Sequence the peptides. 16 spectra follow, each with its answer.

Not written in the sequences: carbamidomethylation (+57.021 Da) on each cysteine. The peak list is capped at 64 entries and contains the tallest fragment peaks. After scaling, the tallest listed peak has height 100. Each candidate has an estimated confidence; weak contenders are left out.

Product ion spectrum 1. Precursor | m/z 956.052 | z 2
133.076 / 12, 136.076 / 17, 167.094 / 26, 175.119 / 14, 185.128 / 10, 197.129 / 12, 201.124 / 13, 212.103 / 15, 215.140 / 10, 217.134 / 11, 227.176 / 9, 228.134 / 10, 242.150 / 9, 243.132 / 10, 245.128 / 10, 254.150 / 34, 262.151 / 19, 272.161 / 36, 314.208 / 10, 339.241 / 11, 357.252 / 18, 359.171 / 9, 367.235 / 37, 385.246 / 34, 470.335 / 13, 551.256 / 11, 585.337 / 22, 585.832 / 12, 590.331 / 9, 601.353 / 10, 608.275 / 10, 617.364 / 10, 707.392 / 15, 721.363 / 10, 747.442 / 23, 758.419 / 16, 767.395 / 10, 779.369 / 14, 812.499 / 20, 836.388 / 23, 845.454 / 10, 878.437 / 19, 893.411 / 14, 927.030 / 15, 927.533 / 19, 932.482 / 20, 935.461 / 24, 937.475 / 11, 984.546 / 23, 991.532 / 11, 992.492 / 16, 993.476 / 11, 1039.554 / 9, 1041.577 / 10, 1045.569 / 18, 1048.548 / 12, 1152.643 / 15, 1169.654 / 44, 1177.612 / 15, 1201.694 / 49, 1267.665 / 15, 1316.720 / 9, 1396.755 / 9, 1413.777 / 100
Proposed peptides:
1) LASLLPFPQDVINKLDK: 0.90
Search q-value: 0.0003
Stretches of unproven order: L1-A2, P8-I12, N13-K17
Fragment annotation:
185.128: b2
254.150: b3-H2O
272.161: b3
314.208: SLL internal
357.252: a4
367.235: b4-H2O
385.246: b4
585.337: y10++
617.364: y5
707.392: y12++
1169.654: y10
1316.720: y11
1396.755: y12-NH3
1413.777: y12

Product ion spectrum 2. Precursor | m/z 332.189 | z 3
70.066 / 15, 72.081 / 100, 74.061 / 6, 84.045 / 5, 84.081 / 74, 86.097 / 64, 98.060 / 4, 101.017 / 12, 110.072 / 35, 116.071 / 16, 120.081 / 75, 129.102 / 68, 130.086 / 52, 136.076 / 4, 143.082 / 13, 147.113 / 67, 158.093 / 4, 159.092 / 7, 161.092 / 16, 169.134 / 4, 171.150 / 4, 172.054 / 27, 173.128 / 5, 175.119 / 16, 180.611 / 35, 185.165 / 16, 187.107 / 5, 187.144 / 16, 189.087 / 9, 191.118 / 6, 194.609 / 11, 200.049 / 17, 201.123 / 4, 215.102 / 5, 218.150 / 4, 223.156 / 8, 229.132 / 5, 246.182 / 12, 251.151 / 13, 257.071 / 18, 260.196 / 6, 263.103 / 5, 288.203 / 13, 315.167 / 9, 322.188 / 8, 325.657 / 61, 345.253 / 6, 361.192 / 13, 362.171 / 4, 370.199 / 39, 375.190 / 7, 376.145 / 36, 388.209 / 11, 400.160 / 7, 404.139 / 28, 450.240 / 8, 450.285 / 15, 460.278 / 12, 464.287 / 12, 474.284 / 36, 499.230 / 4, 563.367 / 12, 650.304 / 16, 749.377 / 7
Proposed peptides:
1) HIHFDVVK: 0.99
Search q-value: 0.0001
Stretches of unproven order: H1-I2
Fragment annotation:
72.081: V immonium
74.061: y1++
84.081: K-NH3 immonium
86.097: L/I immonium
110.072: H immonium
120.081: F immonium
129.102: y1-H2O
130.086: y1-NH3
147.113: y1
173.128: y3++
187.107: DV-CO internal
194.609: b3++
215.102: DV internal
223.156: a2
246.182: y2
251.151: b2
263.103: FD internal
325.657: b5++
345.253: y3
362.171: FDV internal
370.199: b3-H2O
375.190: b6++
388.209: b3
400.160: HFD internal
460.278: y4
499.230: HFDV internal
650.304: b5
749.377: b6

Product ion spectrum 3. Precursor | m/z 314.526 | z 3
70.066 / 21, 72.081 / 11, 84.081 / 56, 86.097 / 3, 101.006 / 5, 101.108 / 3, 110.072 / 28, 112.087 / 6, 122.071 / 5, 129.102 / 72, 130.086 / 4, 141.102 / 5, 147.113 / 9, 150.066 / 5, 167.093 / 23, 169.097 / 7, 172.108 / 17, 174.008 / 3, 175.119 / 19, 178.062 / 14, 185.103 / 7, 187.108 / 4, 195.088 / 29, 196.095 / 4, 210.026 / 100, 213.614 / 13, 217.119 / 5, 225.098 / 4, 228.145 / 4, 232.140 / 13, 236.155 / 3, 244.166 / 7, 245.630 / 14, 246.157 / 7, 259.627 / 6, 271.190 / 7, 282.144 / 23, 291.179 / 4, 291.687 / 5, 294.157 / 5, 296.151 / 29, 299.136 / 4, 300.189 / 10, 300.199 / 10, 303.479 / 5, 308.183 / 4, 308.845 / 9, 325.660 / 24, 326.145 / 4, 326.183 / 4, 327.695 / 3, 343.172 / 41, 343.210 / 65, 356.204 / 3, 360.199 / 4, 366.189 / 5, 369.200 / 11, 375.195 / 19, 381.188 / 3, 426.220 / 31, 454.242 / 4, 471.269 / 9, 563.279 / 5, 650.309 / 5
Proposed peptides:
1) RADKKPAR: 0.99
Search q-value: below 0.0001
Stretches of unproven order: R1-A2
Fragment annotation:
70.066: P immonium
84.081: K-NH3 immonium
101.108: K immonium
112.087: R-NH3 immonium
172.108: y3++
175.119: y1
228.145: b2
236.155: y4++
246.157: y2
291.179: b5-H2O++
291.687: y5-NH3++
300.189: b5++
300.199: y5++
326.145: b3-NH3
326.183: y3-NH3
343.172: b3
343.210: y3
454.242: b4-NH3
471.269: b4

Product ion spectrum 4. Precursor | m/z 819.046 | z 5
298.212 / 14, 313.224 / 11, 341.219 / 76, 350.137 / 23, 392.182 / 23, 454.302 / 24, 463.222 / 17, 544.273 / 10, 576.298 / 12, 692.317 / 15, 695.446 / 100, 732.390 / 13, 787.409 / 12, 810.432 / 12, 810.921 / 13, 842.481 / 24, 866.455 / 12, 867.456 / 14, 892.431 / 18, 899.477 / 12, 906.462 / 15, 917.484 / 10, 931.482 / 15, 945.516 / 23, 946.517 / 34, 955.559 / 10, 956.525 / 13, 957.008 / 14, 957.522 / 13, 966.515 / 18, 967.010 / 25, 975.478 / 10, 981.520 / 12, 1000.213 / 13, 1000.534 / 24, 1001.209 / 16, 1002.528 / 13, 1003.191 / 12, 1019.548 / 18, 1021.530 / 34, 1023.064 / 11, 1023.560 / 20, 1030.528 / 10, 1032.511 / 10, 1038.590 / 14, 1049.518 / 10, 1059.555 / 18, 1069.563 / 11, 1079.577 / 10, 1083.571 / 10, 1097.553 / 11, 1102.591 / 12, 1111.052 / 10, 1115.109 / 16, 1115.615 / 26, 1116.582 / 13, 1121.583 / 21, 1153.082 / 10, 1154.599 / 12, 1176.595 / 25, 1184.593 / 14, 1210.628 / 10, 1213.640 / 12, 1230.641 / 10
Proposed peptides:
1) NLLILYDAIGTLADSVGHHLNKPEYIQM[Oxidation]LM[Oxidation]PPLIQK: 0.90
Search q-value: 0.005
Stretches of unproven order: N1-L3, L5-I9, G10-H19, L20-I26, P31-K36
Fragment annotation:
313.224: a3
341.219: b3
350.137: YDA internal
392.182: LYD internal
454.302: b4
463.222: LYDA internal
695.446: y6
842.481: y7
899.477: b8-NH3
955.559: y8
1002.528: b19++
1021.530: y27+++
1102.591: y9
1213.640: y10-NH3
1230.641: y10

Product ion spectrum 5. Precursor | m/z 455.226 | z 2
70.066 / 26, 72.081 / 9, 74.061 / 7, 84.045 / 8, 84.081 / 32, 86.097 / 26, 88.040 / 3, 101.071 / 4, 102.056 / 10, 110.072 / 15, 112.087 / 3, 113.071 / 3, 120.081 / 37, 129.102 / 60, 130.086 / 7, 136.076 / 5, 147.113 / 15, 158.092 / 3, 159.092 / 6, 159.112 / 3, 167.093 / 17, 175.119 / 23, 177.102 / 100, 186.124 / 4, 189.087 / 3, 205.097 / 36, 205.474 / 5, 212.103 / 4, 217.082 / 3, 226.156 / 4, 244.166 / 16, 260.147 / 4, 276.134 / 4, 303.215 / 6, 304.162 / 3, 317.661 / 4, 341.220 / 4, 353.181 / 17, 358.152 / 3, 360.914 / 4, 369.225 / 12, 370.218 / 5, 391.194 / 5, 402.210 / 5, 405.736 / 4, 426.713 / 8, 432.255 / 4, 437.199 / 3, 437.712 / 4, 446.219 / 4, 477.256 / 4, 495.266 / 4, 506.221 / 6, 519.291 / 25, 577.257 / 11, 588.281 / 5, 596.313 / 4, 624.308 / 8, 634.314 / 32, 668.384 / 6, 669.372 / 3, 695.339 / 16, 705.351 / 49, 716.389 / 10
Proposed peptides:
1) GFADSERK: 0.99
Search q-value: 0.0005
Stretches of unproven order: none
Fragment annotation:
84.045: E-H2O immonium
84.081: K-NH3 immonium
88.040: D immonium
102.056: E immonium
112.087: R-NH3 immonium
120.081: F immonium
129.102: y1-H2O
130.086: y1-NH3
147.113: y1
177.102: a2
189.087: SE-CO internal
205.097: b2
217.082: SE internal
260.147: y4++
276.134: b3
303.215: y2
317.661: y5++
353.181: y6++
426.713: y7++
432.255: y3
446.219: parent-H2O++
519.291: y4
634.314: y5
705.351: y6

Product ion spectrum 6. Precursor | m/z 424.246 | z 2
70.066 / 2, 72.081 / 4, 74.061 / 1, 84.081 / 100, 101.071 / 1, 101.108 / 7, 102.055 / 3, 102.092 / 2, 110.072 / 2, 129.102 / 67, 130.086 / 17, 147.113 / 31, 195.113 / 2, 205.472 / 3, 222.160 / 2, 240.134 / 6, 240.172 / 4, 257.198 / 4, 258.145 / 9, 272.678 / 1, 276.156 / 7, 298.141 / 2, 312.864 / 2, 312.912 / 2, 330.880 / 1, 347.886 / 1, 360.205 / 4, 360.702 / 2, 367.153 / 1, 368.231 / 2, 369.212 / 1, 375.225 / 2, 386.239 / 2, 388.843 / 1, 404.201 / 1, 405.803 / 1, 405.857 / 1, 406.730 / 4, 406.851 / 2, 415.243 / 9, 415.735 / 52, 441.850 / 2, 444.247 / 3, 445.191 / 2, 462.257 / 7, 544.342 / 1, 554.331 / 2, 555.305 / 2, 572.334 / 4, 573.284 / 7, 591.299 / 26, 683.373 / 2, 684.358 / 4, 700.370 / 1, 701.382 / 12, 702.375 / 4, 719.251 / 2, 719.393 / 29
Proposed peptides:
1) KKESVEK: 0.99
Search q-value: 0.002
Stretches of unproven order: none
Fragment annotation:
72.081: V immonium
84.081: K-NH3 immonium
101.108: a1
102.055: E immonium
129.102: y1-H2O
130.086: y1-NH3
147.113: y1
240.172: b2-NH3
257.198: b2
258.145: y2-H2O
276.156: y2
360.205: y6++
368.231: b3-H2O
369.212: b3-NH3
375.225: y3
386.239: b3
415.243: parent-H2O++
415.735: parent-NH3++
444.247: y4-H2O
445.191: ESVE internal
462.257: y4
554.331: b5-H2O
572.334: b5
573.284: y5-H2O
591.299: y5
683.373: b6-H2O
684.358: b6-NH3
701.382: b6
702.375: y6-NH3
719.393: y6

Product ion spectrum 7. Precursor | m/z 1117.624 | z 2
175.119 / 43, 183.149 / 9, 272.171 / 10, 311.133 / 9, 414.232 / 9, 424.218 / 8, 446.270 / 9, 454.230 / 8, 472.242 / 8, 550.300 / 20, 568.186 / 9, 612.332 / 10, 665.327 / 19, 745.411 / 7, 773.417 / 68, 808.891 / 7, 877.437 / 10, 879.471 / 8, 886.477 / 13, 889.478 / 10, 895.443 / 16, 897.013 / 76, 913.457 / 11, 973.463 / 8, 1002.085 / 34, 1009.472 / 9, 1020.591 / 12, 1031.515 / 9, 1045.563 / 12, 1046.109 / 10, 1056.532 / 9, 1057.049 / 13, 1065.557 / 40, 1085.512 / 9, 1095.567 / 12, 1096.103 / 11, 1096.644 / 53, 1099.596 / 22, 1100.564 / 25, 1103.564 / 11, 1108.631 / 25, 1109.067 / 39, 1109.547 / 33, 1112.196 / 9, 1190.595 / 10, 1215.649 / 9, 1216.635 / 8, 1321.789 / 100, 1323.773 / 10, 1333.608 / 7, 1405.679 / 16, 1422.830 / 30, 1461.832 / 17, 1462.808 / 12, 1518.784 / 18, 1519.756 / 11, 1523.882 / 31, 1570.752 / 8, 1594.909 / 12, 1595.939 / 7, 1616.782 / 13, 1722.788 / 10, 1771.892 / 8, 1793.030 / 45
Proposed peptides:
1) GSSPLPTATTPKPLIPTEASIR: 0.90
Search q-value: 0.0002
Stretches of unproven order: G1-S3, P4-L5, P6-T7, P11-K12, P13-I15, P16-E18, A19-I21
Fragment annotation:
175.119: y1
311.133: b4-H2O
424.218: b5-H2O
446.270: y4
472.242: PTATT internal
773.417: y7
886.477: b18-NH3++
895.443: b10-H2O
897.013: y17++
913.457: b10
1002.085: y19++
1096.644: y10
1108.631: parent-H2O++
1321.789: y12
1422.830: y13
1461.832: b15
1523.882: y14
1594.909: y15
1793.030: y17

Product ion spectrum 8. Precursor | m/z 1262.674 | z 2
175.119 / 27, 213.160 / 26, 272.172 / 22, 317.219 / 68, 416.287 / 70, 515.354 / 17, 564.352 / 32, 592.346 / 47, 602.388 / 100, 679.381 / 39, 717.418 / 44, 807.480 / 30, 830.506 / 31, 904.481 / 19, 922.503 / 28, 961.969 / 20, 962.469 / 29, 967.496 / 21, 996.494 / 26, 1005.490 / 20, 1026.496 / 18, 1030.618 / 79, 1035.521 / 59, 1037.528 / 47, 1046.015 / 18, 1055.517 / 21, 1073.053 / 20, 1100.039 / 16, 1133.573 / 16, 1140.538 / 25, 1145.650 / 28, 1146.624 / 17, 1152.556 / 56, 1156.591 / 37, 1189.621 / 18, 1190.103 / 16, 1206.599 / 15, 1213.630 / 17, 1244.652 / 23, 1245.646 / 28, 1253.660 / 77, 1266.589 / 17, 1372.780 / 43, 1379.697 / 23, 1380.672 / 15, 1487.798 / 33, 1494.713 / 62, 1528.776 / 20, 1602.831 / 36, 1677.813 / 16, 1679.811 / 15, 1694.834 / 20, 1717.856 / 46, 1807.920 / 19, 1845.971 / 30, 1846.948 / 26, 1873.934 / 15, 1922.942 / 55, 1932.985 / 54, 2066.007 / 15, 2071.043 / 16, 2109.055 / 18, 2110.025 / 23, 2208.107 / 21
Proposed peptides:
1) LVLEHSKDDDNLDSLLDSVVGLK: 0.90
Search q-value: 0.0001
Stretches of unproven order: L1-V2, S14-L15, G21-L22
Fragment annotation:
213.160: b2
317.219: y3
416.287: y4
515.354: y5
564.352: a5
592.346: b5
602.388: y6
679.381: b6
717.418: y7
807.480: b7
830.506: y8
904.481: b8-H2O
922.503: b8
961.969: b17++
962.469: b17++ M+1
996.494: b18-H2O++
1005.490: b18++
1030.618: y10
1035.521: y19++
1037.528: b9
1046.015: b19-H2O++
1100.039: y20++
1145.650: y11
1152.556: b10
1156.591: y21++
1189.621: b22++
1253.660: parent-H2O++
1266.589: b11
1372.780: y13
1379.697: b12
1487.798: y14
1494.713: b13
1602.831: y15
1677.813: b15-NH3
1694.834: b15
1717.856: y16
1807.920: b16
1845.971: y17
1922.942: b17
1932.985: y18
2109.055: b19
2208.107: b20

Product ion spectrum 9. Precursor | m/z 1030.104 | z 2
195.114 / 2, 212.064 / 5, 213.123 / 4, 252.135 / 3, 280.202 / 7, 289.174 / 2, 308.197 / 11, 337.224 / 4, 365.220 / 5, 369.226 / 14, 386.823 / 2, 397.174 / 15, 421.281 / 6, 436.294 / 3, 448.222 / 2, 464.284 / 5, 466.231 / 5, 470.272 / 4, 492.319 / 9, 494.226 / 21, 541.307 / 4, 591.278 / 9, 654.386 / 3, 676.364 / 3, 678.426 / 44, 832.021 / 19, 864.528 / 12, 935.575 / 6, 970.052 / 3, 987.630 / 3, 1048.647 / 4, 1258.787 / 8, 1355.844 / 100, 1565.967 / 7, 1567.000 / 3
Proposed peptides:
1) [Gln->pyro-Glu]-QEVGPPLPPLLAPLIATPPR: 0.99
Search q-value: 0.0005
Stretches of unproven order: Q1-G4, P9-L10, P13-L14, P18-R20
Fragment annotation:
195.114: PP internal
252.135: GPP internal
308.197: PPL internal
365.220: GPPL internal
369.226: y3
397.174: b4
421.281: LPPL internal
466.231: a5
470.272: y4
492.319: PPLLA internal
494.226: b5
541.307: y5
591.278: b6
654.386: y6
678.426: y13++
832.021: y16++
864.528: y8
935.575: y9
1048.647: y10
1258.787: y12
1355.844: y13
1565.967: y15

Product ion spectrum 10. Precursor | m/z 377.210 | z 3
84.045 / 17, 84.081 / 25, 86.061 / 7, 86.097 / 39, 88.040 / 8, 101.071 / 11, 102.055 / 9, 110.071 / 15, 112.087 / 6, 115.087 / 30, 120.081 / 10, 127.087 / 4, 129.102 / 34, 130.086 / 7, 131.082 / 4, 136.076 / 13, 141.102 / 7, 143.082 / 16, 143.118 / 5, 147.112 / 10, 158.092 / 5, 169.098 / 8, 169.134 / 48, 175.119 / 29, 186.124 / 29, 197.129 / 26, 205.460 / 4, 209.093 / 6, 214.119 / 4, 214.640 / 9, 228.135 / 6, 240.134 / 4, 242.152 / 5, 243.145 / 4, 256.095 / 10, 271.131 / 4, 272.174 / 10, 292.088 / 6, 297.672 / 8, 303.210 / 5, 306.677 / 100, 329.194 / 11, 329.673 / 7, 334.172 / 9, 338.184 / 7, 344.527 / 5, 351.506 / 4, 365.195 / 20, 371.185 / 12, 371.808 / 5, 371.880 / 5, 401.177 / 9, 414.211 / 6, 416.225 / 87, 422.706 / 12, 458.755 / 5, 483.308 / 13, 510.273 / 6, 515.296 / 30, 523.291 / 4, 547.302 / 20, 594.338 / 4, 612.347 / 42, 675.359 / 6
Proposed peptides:
1) NVAAVQPM[Oxidation]KR: 0.90
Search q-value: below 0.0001
Stretches of unproven order: N1-V2, A3-V5, P7-K9
Fragment annotation:
84.045: Q-NH3 immonium
84.081: K-NH3 immonium
101.071: Q immonium
112.087: R-NH3 immonium
158.092: y1-NH3
175.119: y1
186.124: a2
214.119: b2
329.673: y5-NH3++
338.184: y5++
458.755: y8++
483.308: y4-CH4SO
547.302: y4
675.359: y5

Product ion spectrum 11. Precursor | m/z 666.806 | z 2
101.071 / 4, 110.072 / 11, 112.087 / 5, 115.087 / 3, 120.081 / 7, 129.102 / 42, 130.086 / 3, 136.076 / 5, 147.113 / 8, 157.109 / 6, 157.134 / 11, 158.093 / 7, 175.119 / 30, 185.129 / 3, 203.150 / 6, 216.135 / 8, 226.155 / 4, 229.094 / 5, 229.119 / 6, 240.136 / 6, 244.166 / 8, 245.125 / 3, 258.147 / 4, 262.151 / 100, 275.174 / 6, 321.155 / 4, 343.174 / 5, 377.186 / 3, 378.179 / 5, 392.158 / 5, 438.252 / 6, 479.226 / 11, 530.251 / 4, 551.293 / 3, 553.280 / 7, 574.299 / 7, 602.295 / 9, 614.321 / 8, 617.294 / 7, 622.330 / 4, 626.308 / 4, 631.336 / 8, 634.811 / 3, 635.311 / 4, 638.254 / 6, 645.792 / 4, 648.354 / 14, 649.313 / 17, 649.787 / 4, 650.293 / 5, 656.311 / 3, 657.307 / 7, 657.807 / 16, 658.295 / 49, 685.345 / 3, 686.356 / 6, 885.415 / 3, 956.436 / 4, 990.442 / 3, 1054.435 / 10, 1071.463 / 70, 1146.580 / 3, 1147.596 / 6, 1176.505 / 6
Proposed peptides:
1) RGEQQGWNDSR: 0.99
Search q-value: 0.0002
Stretches of unproven order: G2-E3, Q4-G6, W7-N8
Fragment annotation:
101.071: Q immonium
112.087: R-NH3 immonium
157.109: y1-H2O
158.093: y1-NH3
175.119: y1
245.125: y2-NH3
262.151: y2
343.174: b3
656.311: b6
657.807: parent-H2O++
658.295: parent-NH3++
956.436: b8
990.442: y8
1054.435: b9-NH3
1071.463: b9
1176.505: y10

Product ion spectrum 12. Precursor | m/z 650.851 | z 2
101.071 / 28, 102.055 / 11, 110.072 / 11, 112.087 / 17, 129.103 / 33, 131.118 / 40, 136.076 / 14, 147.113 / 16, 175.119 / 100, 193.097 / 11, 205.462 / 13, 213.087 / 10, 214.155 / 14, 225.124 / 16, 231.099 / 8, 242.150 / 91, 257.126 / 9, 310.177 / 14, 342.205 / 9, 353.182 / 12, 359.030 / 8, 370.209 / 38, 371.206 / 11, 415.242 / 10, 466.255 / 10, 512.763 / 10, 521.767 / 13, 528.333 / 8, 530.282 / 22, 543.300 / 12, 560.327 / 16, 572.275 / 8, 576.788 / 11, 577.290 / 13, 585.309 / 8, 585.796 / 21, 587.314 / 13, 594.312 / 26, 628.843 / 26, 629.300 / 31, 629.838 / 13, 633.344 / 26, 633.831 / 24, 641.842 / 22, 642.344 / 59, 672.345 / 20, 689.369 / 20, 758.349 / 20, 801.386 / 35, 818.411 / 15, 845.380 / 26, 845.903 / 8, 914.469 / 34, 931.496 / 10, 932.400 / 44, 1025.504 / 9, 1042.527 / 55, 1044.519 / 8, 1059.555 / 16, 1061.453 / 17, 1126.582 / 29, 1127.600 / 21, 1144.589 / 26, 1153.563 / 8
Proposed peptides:
1) LQQLEEQTRR: 0.99
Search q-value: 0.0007
Stretches of unproven order: Q7-R9
Fragment annotation:
101.071: Q immonium
102.055: E immonium
112.087: R-NH3 immonium
175.119: y1
214.155: a2
225.124: b2-NH3
242.150: b2
257.126: QQ internal
353.182: b3-NH3
370.209: b3
415.242: y3-NH3
466.255: y7++
521.767: y8-NH3++
530.282: y8++
543.300: y4-NH3
560.327: y4
585.309: y9-H2O++
585.796: y9-NH3++
594.312: y9++
641.842: parent-H2O++
642.344: parent-NH3++
672.345: y5-NH3
689.369: y5
801.386: y6-NH3
818.411: y6
914.469: y7-NH3
931.496: y7
1042.527: y8-NH3
1059.555: y8
1126.582: b9

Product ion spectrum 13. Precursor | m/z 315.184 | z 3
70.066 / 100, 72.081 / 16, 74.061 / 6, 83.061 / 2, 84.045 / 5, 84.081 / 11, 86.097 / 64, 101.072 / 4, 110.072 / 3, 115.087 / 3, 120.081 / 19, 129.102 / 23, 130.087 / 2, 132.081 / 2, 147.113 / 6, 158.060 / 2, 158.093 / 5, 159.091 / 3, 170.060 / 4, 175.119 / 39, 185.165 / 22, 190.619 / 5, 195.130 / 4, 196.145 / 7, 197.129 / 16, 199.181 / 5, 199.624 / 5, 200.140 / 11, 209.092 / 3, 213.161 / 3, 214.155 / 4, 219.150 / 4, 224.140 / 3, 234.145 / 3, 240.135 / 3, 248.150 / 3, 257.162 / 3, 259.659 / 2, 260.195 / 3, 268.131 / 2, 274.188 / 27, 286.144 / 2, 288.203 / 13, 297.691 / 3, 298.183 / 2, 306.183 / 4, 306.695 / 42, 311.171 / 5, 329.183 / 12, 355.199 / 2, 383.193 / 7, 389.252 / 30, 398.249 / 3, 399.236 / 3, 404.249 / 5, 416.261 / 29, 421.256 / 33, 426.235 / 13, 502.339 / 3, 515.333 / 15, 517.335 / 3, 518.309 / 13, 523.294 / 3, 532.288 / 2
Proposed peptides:
1) AKEPPFVR: 0.99
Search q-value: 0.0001
Stretches of unproven order: A1-K2
Fragment annotation:
70.066: P immonium
72.081: V immonium
84.045: E-H2O immonium
84.081: K-NH3 immonium
120.081: F immonium
158.093: y1-NH3
175.119: y1
200.140: b2
257.162: y2-NH3
259.659: y4++
274.188: y2
311.171: b3-H2O
329.183: b3
355.199: KEP internal
421.256: y3
426.235: b4
518.309: y4
523.294: b5

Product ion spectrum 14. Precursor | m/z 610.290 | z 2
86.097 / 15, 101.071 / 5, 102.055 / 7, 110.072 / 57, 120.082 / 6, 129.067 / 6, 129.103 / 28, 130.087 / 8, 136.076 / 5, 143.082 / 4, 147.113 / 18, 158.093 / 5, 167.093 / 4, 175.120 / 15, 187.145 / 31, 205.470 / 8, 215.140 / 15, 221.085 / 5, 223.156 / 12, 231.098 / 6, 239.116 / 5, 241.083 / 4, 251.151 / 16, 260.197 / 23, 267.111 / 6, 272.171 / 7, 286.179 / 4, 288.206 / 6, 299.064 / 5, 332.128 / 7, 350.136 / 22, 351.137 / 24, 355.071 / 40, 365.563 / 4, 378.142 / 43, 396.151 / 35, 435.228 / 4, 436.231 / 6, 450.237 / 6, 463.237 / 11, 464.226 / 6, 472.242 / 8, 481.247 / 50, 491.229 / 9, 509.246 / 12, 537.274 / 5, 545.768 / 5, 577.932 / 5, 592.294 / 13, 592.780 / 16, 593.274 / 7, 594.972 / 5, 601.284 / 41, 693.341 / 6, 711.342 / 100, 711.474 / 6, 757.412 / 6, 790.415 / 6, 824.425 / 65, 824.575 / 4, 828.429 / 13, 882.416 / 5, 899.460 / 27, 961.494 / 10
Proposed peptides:
1) EEHLTTNGYR: 0.99
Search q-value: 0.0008
Stretches of unproven order: L4-T6, N7-Y9
Fragment annotation:
86.097: L/I immonium
102.055: a1
110.072: H immonium
136.076: Y immonium
158.093: y1-NH3
175.120: y1
187.145: LT-CO internal
215.140: LT internal
223.156: HL-CO internal
231.098: a2
239.116: EH-CO internal
241.083: b2-H2O
251.151: HL internal
267.111: EH internal
378.142: b3-H2O
396.151: b3
472.242: y8-H2O++
481.247: y8++
491.229: b4-H2O
509.246: y4
545.768: y9++
592.294: y5-H2O
593.274: y5-NH3
601.284: parent-H2O++
693.341: y6-H2O
711.342: b6
824.425: y7
961.494: y8

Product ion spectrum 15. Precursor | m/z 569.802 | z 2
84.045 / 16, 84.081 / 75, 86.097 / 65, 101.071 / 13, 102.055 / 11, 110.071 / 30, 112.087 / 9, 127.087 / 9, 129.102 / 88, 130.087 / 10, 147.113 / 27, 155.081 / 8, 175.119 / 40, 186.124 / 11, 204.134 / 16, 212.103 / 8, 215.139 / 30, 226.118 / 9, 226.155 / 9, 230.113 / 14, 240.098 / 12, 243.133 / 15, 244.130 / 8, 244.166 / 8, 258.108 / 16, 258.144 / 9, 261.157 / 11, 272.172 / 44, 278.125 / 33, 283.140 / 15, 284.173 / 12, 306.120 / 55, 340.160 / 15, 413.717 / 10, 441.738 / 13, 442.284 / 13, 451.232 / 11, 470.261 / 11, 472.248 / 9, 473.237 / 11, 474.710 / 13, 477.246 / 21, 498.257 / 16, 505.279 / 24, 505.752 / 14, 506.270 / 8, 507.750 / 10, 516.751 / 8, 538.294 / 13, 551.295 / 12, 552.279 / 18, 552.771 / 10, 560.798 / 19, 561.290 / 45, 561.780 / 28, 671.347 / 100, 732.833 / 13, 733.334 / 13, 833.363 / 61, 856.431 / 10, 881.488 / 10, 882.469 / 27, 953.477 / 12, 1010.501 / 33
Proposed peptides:
1) KGPGQPSSPQR: 0.99
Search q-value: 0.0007
Stretches of unproven order: G4-Q5, P6-Q10
Fragment annotation:
84.045: Q-NH3 immonium
84.081: K-NH3 immonium
101.071: Q immonium
112.087: R-NH3 immonium
175.119: y1
186.124: b2
212.103: GPG internal
226.118: b5-NH3++
283.140: PGQ internal
340.160: GPGQ internal
451.232: b5-NH3
477.246: y9++
505.752: y10++
560.798: parent-H2O++
561.290: parent-NH3++
671.347: y6
856.431: y8
953.477: y9
1010.501: y10

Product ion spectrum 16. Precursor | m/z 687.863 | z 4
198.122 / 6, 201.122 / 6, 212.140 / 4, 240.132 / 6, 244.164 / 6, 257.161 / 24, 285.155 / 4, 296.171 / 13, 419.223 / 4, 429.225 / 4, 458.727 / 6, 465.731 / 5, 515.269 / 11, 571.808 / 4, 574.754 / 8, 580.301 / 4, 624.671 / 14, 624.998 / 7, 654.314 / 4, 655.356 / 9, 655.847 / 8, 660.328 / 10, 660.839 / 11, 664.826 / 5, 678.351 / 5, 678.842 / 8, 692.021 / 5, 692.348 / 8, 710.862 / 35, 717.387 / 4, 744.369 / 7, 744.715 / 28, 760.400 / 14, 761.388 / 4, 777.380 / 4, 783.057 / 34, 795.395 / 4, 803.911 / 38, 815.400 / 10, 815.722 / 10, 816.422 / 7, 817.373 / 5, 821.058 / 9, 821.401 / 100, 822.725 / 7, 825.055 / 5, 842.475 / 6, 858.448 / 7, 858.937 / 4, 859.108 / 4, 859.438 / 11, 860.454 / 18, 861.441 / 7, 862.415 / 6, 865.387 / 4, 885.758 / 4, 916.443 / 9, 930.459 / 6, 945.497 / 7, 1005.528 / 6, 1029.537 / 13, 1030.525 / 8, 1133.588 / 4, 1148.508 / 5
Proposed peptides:
1) FKHSSTEVLLSVTGEQYGRPISGQK: 0.90
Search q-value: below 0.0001
Stretches of unproven order: F1-E7, G14-E15, G18-I21, S22-K25
Fragment annotation:
257.161: y2-H2O
419.223: y4
458.727: b8++
515.269: b9++
571.808: b10++
655.847: b12-H2O++
660.328: y12++
710.862: y13++
760.400: y14++
795.395: y15-NH3++
803.911: y15++
817.373: b7
842.475: y8
860.454: y16++
916.443: b8
1005.528: y9
1029.537: b9
1133.588: y10

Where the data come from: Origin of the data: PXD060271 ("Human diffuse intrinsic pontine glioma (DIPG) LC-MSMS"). The biological material was derived from Homo sapiens. Experimental condition: material: cells; extract: anti-Flag immunoprecipitation. Peptides were generated by digestion with trypsin. Setup: Q Exactive HF, HCD.